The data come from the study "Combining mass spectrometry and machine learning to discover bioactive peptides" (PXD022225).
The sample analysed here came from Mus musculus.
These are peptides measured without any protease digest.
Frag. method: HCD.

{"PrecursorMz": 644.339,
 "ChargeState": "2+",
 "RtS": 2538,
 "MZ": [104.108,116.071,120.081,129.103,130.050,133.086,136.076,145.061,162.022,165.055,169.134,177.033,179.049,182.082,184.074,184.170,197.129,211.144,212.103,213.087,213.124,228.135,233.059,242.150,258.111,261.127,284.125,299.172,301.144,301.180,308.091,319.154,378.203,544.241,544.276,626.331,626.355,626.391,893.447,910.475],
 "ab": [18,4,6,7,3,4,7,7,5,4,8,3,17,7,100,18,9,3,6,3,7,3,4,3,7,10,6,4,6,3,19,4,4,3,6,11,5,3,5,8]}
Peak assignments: 182.08 -> y1 +Y; 378.20 -> y3 +PV; 212.10 -> b2 +NP; 910.48 -> b9; 893.45 -> b9-NH3; 136.08 -> imm(Y)
Putative peptide: NPGTIRVGDPVY - 0.90
Modifications: none
Intensity explained: 10%
Backbone bonds with an ion: 3 of 11
Source protein: Mitochondrial amidoxime-reducing component 1 (Mtarc1, Q9CW42)
Position in protein: 325-336
Precursor neutral mass: 1286.663 Da
Residues the ladder does not order: N1-P2, G3-D9, P10-V11